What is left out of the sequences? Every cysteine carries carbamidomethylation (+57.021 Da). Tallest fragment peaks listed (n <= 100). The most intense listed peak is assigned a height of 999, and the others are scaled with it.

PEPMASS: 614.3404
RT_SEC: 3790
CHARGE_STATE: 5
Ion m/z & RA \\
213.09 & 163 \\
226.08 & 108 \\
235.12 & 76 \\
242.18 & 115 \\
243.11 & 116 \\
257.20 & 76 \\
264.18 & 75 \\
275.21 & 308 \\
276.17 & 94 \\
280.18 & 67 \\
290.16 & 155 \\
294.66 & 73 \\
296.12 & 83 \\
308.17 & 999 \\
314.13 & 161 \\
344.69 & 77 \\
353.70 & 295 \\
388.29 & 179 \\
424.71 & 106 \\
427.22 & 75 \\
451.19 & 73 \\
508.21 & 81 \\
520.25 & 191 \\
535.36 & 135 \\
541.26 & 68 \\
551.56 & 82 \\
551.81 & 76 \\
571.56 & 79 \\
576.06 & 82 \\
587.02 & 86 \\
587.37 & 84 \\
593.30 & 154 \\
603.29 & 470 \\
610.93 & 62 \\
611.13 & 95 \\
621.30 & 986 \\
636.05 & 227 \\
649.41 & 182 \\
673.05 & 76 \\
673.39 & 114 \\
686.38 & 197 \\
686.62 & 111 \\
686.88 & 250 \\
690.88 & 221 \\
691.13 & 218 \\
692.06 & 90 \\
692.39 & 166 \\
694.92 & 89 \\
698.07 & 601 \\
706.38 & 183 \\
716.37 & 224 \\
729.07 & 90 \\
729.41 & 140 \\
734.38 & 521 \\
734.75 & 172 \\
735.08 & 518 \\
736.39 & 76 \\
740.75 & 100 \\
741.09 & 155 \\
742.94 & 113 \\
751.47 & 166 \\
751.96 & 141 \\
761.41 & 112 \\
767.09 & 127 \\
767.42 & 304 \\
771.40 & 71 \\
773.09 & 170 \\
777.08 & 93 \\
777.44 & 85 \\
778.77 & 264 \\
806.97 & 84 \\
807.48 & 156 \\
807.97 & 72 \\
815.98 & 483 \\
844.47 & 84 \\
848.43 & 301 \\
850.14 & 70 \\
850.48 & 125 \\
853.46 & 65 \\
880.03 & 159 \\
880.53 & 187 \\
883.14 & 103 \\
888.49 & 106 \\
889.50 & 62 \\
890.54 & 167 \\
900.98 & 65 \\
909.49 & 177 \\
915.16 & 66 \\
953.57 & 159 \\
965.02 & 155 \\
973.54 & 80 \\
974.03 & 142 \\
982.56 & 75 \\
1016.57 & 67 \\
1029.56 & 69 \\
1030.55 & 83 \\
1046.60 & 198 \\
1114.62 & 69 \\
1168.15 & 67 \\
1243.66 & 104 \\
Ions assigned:
y2 275.21
y3 388.29
y4 535.36
y5 649.41
y7 890.54
y11++ 694.92
y12++ 751.47
y13++ 815.98
y14++ 880.03
y14+++ 587.02
y15++ 953.57
y15+++ 636.05
y17++ 1046.60
y17+++ 698.07
y18+++ 740.75
y19+++ 778.77
y21+++ 850.14
y22+++ 888.49
b3 308.17
b5 520.25
b6 621.30
b7 734.38
b8 848.43
b8++ 424.71
y2-H2O 257.20
y13-H2O++ 806.97
y13-NH3++ 807.48
b3-H2O 290.16
b6-H2O 603.29
b7-H2O 716.37
a3 280.18
a6 593.30
a7 706.38
precursor-NH3^5 610.93
internal PD 213.09
internal HP 235.12
internal LK 242.18
internal NQ 243.11
internal FK 276.17
internal PDT-H2O 296.12
internal PDT 314.13
internal PDTL 427.22
internal HPDT 451.19
internal PDTLN 541.26
precursor-NH3^5 isotope 611.13
y18+++ isotope 741.09
y21+++ isotope 850.48
y14++ isotope 880.53
Rank 1: LGHPDTLNQGEFKELVRKDLQNFLKK
P(correct): 0.99
Modifications: none; Backbone bonds with an ion: 17 of 25; Protein match: Protein S100-A9 (S100A9, P06702); Location: 26-51; Protein's organism: Homo sapiens; Neutral mass: 3066.666 Da; Order not shown by the fragments: L1-H3, G10-E11, V16-D19, L20-Q21

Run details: Species: Homo sapiens. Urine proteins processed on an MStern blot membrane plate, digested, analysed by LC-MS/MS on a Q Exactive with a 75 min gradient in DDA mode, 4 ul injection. Sample conditions: material: urine; method: MStern blot, Q Exactive, 75 min gradient, DDA. Digested with trypsin. Note that fragmentation was by HCD.